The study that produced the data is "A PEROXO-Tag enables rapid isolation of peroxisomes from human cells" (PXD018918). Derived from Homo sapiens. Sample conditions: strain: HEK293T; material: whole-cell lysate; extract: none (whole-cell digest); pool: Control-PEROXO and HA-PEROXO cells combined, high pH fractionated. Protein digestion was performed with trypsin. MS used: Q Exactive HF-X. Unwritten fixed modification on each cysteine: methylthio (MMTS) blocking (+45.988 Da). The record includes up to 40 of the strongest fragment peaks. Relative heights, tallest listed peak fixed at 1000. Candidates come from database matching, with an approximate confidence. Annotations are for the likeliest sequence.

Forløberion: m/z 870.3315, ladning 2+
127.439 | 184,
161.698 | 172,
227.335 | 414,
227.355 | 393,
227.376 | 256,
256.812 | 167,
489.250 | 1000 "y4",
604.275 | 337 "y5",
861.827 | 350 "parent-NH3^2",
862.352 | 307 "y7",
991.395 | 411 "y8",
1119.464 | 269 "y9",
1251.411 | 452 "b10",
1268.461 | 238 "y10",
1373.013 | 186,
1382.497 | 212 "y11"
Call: EDLNCQEEEDPMNK
Est. probability: 0.99
Next best: -
Mods: only the fixed ones; Theoretical neutral mass: 1738.6484 Da; Backbone bonds with an ion: 7 of 13; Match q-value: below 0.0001; Source protein: Eukaryotic translation initiation factor 3 subunit G (EIF3G, O75821); Taxon: Homo sapiens; Order not fixed by the main ion series: E1-L3, P11-K14